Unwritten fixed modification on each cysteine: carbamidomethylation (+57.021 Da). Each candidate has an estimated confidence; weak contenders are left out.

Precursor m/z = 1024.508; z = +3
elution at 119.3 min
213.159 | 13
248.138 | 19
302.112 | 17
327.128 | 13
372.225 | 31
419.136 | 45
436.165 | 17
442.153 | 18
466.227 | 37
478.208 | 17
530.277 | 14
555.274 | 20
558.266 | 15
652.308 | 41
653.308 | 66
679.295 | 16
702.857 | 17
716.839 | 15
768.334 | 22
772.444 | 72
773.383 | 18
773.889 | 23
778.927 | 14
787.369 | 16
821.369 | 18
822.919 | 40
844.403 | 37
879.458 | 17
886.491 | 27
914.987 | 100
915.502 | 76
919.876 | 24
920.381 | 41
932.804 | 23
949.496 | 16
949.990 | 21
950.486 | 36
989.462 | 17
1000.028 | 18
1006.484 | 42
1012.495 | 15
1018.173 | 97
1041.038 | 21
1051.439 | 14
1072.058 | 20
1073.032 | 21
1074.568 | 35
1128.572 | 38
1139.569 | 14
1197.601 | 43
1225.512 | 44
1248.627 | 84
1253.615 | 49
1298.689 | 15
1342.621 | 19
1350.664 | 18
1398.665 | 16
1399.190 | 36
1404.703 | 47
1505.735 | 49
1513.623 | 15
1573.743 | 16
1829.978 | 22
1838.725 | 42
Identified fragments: 372.225 is y3, 772.444 is y6, 886.491 is y7, 1074.568 is y9, 1248.627 is y11, 1404.703 is y13, 702.857 is y13²⁺, 914.987 is y17²⁺, 1041.038 is y19²⁺, 1197.601 is y22²⁺, 436.165 is b3, 1398.665 is b25²⁺, 419.136 is b3-NH3, 1225.512 is b10-NH3, 248.138 is a2, 1018.173 is precursor-H2O³⁺
Candidates, best first:
#1 QFCLQNAQHDPLLTGVSSSTNPFRPQK at M+1 (0.55)
#2 QFCLQ(+0.98)NAQHDPLLTGVSSSTNPFRPQK (0.25)
#3 Q(+0.98)FCLQNAQHDPLLTGVSSSTNPFRPQK (0.05)
#4 none of these (0.15)
Neutral mass: 3070.502 Da (M+1 peak)

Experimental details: Biological source: Homo sapiens. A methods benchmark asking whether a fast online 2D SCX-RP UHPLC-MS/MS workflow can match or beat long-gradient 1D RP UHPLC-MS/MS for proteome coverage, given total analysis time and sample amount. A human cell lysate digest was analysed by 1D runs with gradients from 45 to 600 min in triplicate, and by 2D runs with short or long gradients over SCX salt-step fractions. Experimental condition: material: cell lysate tryptic digest; method: 1D RP UHPLC-MS/MS, 240 min gradient. Protease: trypsin. Fragmentation was done with HCD.